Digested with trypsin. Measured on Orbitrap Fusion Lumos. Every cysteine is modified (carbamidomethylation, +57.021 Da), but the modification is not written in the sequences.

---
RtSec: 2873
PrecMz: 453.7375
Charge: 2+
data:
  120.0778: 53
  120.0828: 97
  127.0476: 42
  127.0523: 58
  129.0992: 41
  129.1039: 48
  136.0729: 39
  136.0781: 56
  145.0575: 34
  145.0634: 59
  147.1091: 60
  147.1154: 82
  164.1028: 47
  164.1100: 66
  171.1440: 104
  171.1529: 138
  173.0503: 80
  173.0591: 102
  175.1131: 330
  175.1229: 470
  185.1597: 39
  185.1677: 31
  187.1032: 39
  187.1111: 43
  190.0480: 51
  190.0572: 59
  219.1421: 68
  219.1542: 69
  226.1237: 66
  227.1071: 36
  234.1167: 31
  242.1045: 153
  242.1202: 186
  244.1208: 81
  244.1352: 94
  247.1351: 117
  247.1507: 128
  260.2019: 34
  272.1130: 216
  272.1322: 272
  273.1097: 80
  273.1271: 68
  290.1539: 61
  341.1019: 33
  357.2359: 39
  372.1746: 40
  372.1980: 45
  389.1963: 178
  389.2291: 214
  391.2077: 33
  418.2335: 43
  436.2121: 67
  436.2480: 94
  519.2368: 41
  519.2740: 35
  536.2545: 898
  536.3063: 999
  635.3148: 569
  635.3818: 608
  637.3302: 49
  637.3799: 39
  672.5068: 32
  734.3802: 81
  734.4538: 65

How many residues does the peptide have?
8 amino acid residues.

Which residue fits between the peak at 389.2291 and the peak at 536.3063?
It works out to 147.0772, which fits phenylalanine (F) (residue mass 147.0684).

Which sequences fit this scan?
GDVVFVDR [0.99]

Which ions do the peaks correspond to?
F immonium 120.0828, a2 145.0634, b2 173.0591, y1 175.1229, a3 244.1352, b3 272.1322, y2-NH3 273.1271, y2 290.1539, y3-NH3 372.1980, y3 389.2291, y4-NH3 519.2740, y4 536.3063, y5 635.3818, y6 734.4538

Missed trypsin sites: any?
There are none.

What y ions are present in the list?
y1, y2, y3, y4, y5 and y6.